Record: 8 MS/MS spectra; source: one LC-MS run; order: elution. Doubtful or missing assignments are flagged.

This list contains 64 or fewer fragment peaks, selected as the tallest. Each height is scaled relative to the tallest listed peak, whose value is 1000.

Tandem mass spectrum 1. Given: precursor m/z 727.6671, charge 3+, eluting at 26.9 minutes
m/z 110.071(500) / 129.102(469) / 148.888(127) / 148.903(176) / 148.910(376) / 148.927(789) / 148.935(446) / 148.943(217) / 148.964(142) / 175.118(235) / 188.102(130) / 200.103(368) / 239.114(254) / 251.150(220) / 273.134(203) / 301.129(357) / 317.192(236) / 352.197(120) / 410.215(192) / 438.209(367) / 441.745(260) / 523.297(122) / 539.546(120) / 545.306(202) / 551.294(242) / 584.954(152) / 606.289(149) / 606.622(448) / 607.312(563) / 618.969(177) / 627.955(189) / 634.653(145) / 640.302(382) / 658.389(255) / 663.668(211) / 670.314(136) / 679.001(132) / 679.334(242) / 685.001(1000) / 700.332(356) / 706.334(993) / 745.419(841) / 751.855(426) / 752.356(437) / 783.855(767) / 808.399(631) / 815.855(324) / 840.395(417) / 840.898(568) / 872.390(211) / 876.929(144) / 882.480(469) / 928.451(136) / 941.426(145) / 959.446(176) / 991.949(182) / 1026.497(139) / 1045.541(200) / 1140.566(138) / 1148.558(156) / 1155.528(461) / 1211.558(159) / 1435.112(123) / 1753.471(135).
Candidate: AQTHLGSM[+15.9949]MM[+31.9898]YHSIVEAAR, 45% or AQTHLGSM[+15.9949]M[+31.9898]MYHSIVEAAR, 35% or AQTHLGSMM[+31.9898]M[+15.9949]YHSIVEAAR, 10%
Peaks accounted for (first sequence):
m/z 110.071(500) [imm(H)] / 129.102(469) [?] / 148.888(127) [?] / 148.903(176) [?] / 148.910(376) [?] / 148.927(789) [?] / 148.935(446) [?] / 148.943(217) [?] / 148.964(142) [?] / 175.118(235) [y1] / 188.102(130) [?] / 200.103(368) [b2] / 239.114(254) [?] / 251.150(220) [?] / 273.134(203) [?] / 301.129(357) [?] / 317.192(236) [y3] / 352.197(120) [int. THL] / 410.215(192) [a4] / 438.209(367) [b4] / 441.745(260) [y8^2+] / 523.297(122) [a5] / 539.546(120) [?] / 545.306(202) [y5] / 551.294(242) [b5] / 584.954(152) [?] / 606.289(149) [?] / 606.622(448) [?] / 607.312(563) [?] / 618.969(177) [?] / 627.955(189) [?] / 634.653(145) [?] / 640.302(382) [?] / 658.389(255) [y6] / 663.668(211) [?] / 670.314(136) [y11^2+] / 679.001(132) [?] / 679.334(242) [?] / 685.001(1000) [?] / 700.332(356) [?] / 706.334(993) [p-CH4SO^3+] / 745.419(841) [y7] / 751.855(426) [?] / 752.356(437) [?] / 783.855(767) [y14-CH4SO^2+] / 808.399(631) [?] / 815.855(324) [y14^2+] / 840.395(417) [y15-CH4SO^2+] / 840.898(568) [y15-CH4SO^2+ iso1] / 872.390(211) [y15^2+] / 876.929(144) [?] / 882.480(469) [y8] / 928.451(136) [?] / 941.426(145) [?] / 959.446(176) [?] / 991.949(182) [?] / 1026.497(139) [?] / 1045.541(200) [y9] / 1140.566(138) [?] / 1148.558(156) [?] / 1155.528(461) [?] / 1211.558(159) [?] / 1435.112(123) [?] / 1753.471(135) [?].

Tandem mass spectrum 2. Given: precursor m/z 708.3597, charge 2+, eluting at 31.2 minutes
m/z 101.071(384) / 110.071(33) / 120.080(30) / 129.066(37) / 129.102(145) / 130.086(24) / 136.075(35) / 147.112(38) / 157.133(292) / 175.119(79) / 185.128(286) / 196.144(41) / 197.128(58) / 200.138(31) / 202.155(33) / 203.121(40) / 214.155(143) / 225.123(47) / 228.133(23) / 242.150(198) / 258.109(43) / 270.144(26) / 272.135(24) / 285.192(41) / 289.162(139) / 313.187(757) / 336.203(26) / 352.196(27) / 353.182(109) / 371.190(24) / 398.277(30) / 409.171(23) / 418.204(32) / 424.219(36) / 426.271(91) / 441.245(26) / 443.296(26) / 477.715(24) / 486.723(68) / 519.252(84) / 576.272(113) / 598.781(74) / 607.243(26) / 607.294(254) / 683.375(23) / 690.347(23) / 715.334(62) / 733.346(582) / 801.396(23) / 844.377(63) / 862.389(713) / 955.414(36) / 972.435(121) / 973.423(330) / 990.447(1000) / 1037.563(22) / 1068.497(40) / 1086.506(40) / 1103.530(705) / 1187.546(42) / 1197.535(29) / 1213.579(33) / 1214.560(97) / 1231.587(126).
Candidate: no confident match

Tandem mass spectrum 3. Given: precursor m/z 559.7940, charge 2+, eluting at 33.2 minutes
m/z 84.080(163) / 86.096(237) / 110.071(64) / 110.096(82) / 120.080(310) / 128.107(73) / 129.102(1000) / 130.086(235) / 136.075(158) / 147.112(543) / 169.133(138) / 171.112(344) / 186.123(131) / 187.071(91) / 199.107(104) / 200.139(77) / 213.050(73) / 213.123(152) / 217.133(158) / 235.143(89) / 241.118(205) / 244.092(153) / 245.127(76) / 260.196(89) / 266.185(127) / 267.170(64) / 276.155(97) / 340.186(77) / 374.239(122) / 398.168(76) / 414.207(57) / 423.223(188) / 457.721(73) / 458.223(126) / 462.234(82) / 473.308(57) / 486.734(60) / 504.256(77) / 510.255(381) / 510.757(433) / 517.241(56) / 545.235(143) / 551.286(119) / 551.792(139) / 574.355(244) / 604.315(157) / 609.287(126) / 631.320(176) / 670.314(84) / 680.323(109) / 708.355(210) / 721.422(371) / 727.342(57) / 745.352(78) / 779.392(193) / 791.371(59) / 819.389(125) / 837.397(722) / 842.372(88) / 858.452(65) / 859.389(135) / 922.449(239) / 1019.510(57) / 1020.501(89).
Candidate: DN[-17.0265]GKFTVNIK, 70%
Peaks accounted for:
m/z 84.080(163) [imm(K-NH3)] / 86.096(237) [imm(L/I)] / 110.071(64) [?] / 110.096(82) [?] / 120.080(310) [imm(F)] / 128.107(73) [?] / 129.102(1000) [y1-H2O] / 130.086(235) [y1-NH3] / 136.075(158) [?] / 147.112(543) [y1] / 169.133(138) [?] / 171.112(344) [?] / 186.123(131) [?] / 187.071(91) [?] / 199.107(104) [?] / 200.139(77) [?] / 213.050(73) [b2] / 213.123(152) [?] / 217.133(158) [?] / 235.143(89) [?] / 241.118(205) [?] / 244.092(153) [?] / 245.127(76) [?] / 260.196(89) [y2] / 266.185(127) [?] / 267.170(64) [?] / 276.155(97) [?] / 340.186(77) [?] / 374.239(122) [y3] / 398.168(76) [b4] / 414.207(57) [?] / 423.223(188) [?] / 457.721(73) [?] / 458.223(126) [?] / 462.234(82) [int. FTVN] / 473.308(57) [y4] / 486.734(60) [?] / 504.256(77) [?] / 510.255(381) [?] / 510.757(433) [?] / 517.241(56) [a5] / 545.235(143) [b5] / 551.286(119) [p-NH3^2+] / 551.792(139) [p-NH3^2+ iso1] / 574.355(244) [y5] / 604.315(157) [?] / 609.287(126) [?] / 631.320(176) [?] / 670.314(84) [?] / 680.323(109) [?] / 708.355(210) [?] / 721.422(371) [y6] / 727.342(57) [b7-H2O] / 745.352(78) [b7] / 779.392(193) [?] / 791.371(59) [?] / 819.389(125) [?] / 837.397(722) [?] / 842.372(88) [b8-NH3] / 858.452(65) [?] / 859.389(135) [b8] / 922.449(239) [?] / 1019.510(57) [?] / 1020.501(89) [?].

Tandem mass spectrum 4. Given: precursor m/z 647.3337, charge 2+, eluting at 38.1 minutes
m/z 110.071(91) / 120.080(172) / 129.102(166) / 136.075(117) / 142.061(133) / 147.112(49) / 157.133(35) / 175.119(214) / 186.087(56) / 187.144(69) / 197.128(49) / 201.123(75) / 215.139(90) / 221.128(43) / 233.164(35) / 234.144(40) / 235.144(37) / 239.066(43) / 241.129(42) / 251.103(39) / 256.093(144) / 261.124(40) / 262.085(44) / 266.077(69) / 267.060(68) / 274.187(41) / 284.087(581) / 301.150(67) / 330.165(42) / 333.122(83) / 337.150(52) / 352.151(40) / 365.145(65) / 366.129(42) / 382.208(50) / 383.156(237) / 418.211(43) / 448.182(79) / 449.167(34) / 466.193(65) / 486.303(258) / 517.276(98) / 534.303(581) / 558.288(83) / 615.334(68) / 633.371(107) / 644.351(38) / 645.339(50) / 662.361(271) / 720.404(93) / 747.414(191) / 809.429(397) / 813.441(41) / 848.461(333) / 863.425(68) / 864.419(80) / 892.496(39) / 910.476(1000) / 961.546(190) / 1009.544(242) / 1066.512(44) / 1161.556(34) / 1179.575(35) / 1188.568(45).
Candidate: AGGM[+15.9949]LTNFPTIR, 99%
Peaks accounted for:
m/z 110.071(91) [?] / 120.080(172) [imm(F)] / 129.102(166) [?] / 136.075(117) [?] / 142.061(133) [?] / 147.112(49) [?] / 157.133(35) [?] / 175.119(214) [y1] / 186.087(56) [b3] / 187.144(69) [?] / 197.128(49) [?] / 201.123(75) [?] / 215.139(90) [?] / 221.128(43) [?] / 233.164(35) [?] / 234.144(40) [?] / 235.144(37) [?] / 239.066(43) [?] / 241.129(42) [?] / 251.103(39) [?] / 256.093(144) [?] / 261.124(40) [?] / 262.085(44) [int. GGM[+15.9949]] / 266.077(69) [?] / 267.060(68) [?] / 274.187(41) [?] / 284.087(581) [?] / 301.150(67) [?] / 330.165(42) [?] / 333.122(83) [b4] / 337.150(52) [?] / 352.151(40) [?] / 365.145(65) [?] / 366.129(42) [?] / 382.208(50) [b5-CH4SO] / 383.156(237) [?] / 418.211(43) [?] / 448.182(79) [?] / 449.167(34) [?] / 466.193(65) [?] / 486.303(258) [y4] / 517.276(98) [?] / 534.303(581) [?] / 558.288(83) [?] / 615.334(68) [p-CH4SO^2+] / 633.371(107) [y5] / 644.351(38) [?] / 645.339(50) [?] / 662.361(271) [?] / 720.404(93) [?] / 747.414(191) [y6] / 809.429(397) [?] / 813.441(41) [?] / 848.461(333) [y7] / 863.425(68) [?] / 864.419(80) [?] / 892.496(39) [?] / 910.476(1000) [?] / 961.546(190) [y8] / 1009.544(242) [?] / 1066.512(44) [?] / 1161.556(34) [?] / 1179.575(35) [?] / 1188.568(45) [?].

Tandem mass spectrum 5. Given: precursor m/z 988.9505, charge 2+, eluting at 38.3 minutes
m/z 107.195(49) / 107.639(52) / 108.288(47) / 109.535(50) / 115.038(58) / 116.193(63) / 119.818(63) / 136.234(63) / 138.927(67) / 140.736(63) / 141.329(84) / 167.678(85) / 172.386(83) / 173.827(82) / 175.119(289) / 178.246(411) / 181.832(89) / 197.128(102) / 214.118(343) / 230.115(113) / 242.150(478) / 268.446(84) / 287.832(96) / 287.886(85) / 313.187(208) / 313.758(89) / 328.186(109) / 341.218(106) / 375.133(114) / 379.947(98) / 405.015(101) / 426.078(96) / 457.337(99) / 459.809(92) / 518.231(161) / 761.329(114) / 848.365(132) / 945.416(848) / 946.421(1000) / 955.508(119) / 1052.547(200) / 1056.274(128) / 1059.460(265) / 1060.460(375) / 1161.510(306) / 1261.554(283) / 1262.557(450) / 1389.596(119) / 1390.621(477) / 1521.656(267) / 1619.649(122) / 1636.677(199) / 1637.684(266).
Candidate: GAIVDMQTTNPSGWNNDR at M+1, 95%
Peaks accounted for:
m/z 107.195(49) [?] / 107.639(52) [?] / 108.288(47) [?] / 109.535(50) [?] / 115.038(58) [?] / 116.193(63) [?] / 119.818(63) [?] / 136.234(63) [?] / 138.927(67) [?] / 140.736(63) [?] / 141.329(84) [?] / 167.678(85) [?] / 172.386(83) [?] / 173.827(82) [?] / 175.119(289) [y1] / 178.246(411) [?] / 181.832(89) [?] / 197.128(102) [?] / 214.118(343) [?] / 230.115(113) [?] / 242.150(478) [b3] / 268.446(84) [?] / 287.832(96) [?] / 287.886(85) [?] / 313.187(208) [?] / 313.758(89) [?] / 328.186(109) [int. IVD] / 341.218(106) [b4] / 375.133(114) [int. DMQ] / 379.947(98) [?] / 405.015(101) [?] / 426.078(96) [?] / 457.337(99) [?] / 459.809(92) [?] / 518.231(161) [y4] / 761.329(114) [y6] / 848.365(132) [y7] / 945.416(848) [y8] / 946.421(1000) [y8 iso1] / 955.508(119) [?] / 1052.547(200) [?] / 1056.274(128) [?] / 1059.460(265) [y9] / 1060.460(375) [y9 iso1] / 1161.510(306) [?] / 1261.554(283) [y11] / 1262.557(450) [y11 iso1] / 1389.596(119) [?] / 1390.621(477) [?] / 1521.656(267) [?] / 1619.649(122) [?] / 1636.677(199) [?] / 1637.684(266) [?].

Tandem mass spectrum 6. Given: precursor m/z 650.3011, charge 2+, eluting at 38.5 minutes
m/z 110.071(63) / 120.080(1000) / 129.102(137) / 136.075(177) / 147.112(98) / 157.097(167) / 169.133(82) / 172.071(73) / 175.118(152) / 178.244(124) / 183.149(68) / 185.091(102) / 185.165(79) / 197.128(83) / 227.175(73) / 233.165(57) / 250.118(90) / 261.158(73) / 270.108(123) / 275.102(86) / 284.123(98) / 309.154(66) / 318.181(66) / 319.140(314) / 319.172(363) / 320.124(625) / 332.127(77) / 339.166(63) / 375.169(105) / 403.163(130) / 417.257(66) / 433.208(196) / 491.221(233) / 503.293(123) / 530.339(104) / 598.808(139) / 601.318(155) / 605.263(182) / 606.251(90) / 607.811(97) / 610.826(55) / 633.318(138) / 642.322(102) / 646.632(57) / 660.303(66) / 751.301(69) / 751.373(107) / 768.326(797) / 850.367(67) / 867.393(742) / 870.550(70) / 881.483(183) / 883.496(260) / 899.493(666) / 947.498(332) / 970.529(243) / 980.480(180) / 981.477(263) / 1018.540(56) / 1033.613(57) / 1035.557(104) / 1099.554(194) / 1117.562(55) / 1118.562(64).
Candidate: N[+0.9840]GFIVYNGDGSR, 85%
Peaks accounted for:
m/z 110.071(63) [?] / 120.080(1000) [imm(F)] / 129.102(137) [?] / 136.075(177) [imm(Y)] / 147.112(98) [?] / 157.097(167) [?] / 169.133(82) [?] / 172.071(73) [int. NG] / 175.118(152) [y1] / 178.244(124) [?] / 183.149(68) [?] / 185.091(102) [?] / 185.165(79) [?] / 197.128(83) [?] / 227.175(73) [?] / 233.165(57) [int. FI-CO] / 250.118(90) [?] / 261.158(73) [int. FI] / 270.108(123) [?] / 275.102(86) [?] / 284.123(98) [?] / 309.154(66) [?] / 318.181(66) [int. GFI] / 319.140(314) [?] / 319.172(363) [y3] / 320.124(625) [b3] / 332.127(77) [?] / 339.166(63) [?] / 375.169(105) [?] / 403.163(130) [?] / 417.257(66) [?] / 433.208(196) [b4] / 491.221(233) [y5] / 503.293(123) [?] / 530.339(104) [?] / 598.808(139) [?] / 601.318(155) [?] / 605.263(182) [y6] / 606.251(90) [?] / 607.811(97) [?] / 610.826(55) [?] / 633.318(138) [?] / 642.322(102) [?] / 646.632(57) [?] / 660.303(66) [?] / 751.301(69) [y7-NH3] / 751.373(107) [?] / 768.326(797) [y7] / 850.367(67) [y8-NH3] / 867.393(742) [y8] / 870.550(70) [?] / 881.483(183) [?] / 883.496(260) [?] / 899.493(666) [?] / 947.498(332) [?] / 970.529(243) [?] / 980.480(180) [y9] / 981.477(263) [?] / 1018.540(56) [?] / 1033.613(57) [?] / 1035.557(104) [?] / 1099.554(194) [?] / 1117.562(55) [?] / 1118.562(64) [?].

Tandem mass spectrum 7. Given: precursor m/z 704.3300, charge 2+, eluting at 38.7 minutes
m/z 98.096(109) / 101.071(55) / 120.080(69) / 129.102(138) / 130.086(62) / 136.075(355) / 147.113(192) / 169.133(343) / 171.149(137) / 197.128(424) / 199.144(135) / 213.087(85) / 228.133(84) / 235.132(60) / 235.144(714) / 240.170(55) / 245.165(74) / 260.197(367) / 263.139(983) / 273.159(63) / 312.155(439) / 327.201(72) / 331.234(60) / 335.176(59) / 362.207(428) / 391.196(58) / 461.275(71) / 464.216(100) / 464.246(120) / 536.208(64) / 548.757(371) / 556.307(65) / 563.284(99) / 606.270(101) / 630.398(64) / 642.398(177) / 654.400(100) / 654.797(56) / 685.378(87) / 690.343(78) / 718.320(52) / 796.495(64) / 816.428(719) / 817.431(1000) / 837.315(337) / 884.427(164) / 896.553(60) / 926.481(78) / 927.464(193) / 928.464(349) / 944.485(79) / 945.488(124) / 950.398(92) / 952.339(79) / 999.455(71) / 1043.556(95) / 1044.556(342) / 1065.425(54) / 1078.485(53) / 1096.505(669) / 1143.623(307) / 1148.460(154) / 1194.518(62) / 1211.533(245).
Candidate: [+26.0157]-VADPDGHEWDLK, 55%
Peaks accounted for:
m/z 98.096(109) [a1] / 101.071(55) [?] / 120.080(69) [?] / 129.102(138) [y1-H2O] / 130.086(62) [y1-NH3] / 136.075(355) [?] / 147.113(192) [y1] / 169.133(343) [a2] / 171.149(137) [?] / 197.128(424) [b2] / 199.144(135) [?] / 213.087(85) [?] / 228.133(84) [?] / 235.132(60) [?] / 235.144(714) [?] / 240.170(55) [?] / 245.165(74) [?] / 260.197(367) [y2] / 263.139(983) [?] / 273.159(63) [?] / 312.155(439) [b3] / 327.201(72) [?] / 331.234(60) [?] / 335.176(59) [?] / 362.207(428) [?] / 391.196(58) [b4-H2O] / 461.275(71) [?] / 464.216(100) [?] / 464.246(120) [?] / 536.208(64) [int. PDGHE] / 548.757(371) [y9^2+] / 556.307(65) [?] / 563.284(99) [?] / 606.270(101) [y10^2+] / 630.398(64) [?] / 642.398(177) [?] / 654.400(100) [?] / 654.797(56) [?] / 685.378(87) [?] / 690.343(78) [y5] / 718.320(52) [b7] / 796.495(64) [?] / 816.428(719) [?] / 817.431(1000) [?] / 837.315(337) [?] / 884.427(164) [y7] / 896.553(60) [?] / 926.481(78) [?] / 927.464(193) [?] / 928.464(349) [?] / 944.485(79) [?] / 945.488(124) [?] / 950.398(92) [?] / 952.339(79) [?] / 999.455(71) [y8] / 1043.556(95) [?] / 1044.556(342) [?] / 1065.425(54) [?] / 1078.485(53) [y9-H2O] / 1096.505(669) [y9] / 1143.623(307) [?] / 1148.460(154) [b10] / 1194.518(62) [?] / 1211.533(245) [y10].

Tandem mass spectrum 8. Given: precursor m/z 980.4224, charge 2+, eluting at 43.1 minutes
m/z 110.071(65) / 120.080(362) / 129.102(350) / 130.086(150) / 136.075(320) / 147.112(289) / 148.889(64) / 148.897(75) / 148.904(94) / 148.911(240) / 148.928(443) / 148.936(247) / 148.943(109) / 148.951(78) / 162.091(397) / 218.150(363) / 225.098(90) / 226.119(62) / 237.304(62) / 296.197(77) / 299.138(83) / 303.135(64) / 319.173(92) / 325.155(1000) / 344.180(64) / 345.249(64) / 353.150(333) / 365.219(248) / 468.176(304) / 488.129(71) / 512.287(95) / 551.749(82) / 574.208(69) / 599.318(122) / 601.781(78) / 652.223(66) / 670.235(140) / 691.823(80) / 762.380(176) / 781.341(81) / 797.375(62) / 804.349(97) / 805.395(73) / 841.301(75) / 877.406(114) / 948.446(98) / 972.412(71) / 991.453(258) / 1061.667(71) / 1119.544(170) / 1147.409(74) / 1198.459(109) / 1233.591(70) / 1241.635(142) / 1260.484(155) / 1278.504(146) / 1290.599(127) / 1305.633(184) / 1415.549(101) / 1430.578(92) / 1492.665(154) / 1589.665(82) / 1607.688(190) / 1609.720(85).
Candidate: [+26.0157]-YYDSDGNKNDYSFFAK, 85%
Peaks accounted for:
m/z 110.071(65) [?] / 120.080(362) [imm(F)] / 129.102(350) [y1-H2O] / 130.086(150) [y1-NH3] / 136.075(320) [imm(Y)] / 147.112(289) [y1] / 148.889(64) [?] / 148.897(75) [?] / 148.904(94) [?] / 148.911(240) [?] / 148.928(443) [?] / 148.936(247) [?] / 148.943(109) [?] / 148.951(78) [?] / 162.091(397) [a1] / 218.150(363) [y2] / 225.098(90) [?] / 226.119(62) [?] / 237.304(62) [?] / 296.197(77) [?] / 299.138(83) [?] / 303.135(64) [?] / 319.173(92) [?] / 325.155(1000) [a2] / 344.180(64) [?] / 345.249(64) [?] / 353.150(333) [b2] / 365.219(248) [y3] / 468.176(304) [b3] / 488.129(71) [?] / 512.287(95) [y4] / 551.749(82) [?] / 574.208(69) [?] / 599.318(122) [y5] / 601.781(78) [?] / 652.223(66) [b5-H2O] / 670.235(140) [b5] / 691.823(80) [?] / 762.380(176) [y6] / 781.341(81) [?] / 797.375(62) [?] / 804.349(97) [y14^2+] / 805.395(73) [?] / 841.301(75) [b7] / 877.406(114) [y7] / 948.446(98) [?] / 972.412(71) [?] / 991.453(258) [y8] / 1061.667(71) [?] / 1119.544(170) [y9] / 1147.409(74) [?] / 1198.459(109) [b10] / 1233.591(70) [y10] / 1241.635(142) [?] / 1260.484(155) [?] / 1278.504(146) [?] / 1290.599(127) [y11] / 1305.633(184) [?] / 1415.549(101) [?] / 1430.578(92) [?] / 1492.665(154) [y13] / 1589.665(82) [y14-H2O] / 1607.688(190) [y14] / 1609.720(85) [?].

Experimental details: Species of origin: Prevotella intermedia ATCC 25611 = DSM 20706. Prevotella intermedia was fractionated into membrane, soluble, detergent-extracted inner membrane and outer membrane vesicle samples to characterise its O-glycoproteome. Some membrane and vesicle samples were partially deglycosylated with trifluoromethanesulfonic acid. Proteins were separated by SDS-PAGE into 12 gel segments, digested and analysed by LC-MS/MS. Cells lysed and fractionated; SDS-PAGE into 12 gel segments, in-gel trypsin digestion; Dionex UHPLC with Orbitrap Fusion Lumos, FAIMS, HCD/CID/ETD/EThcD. Sample conditions: strain: ATCC 25611. Proteolysis: trypsin. Instrument | Orbitrap Fusion Lumos.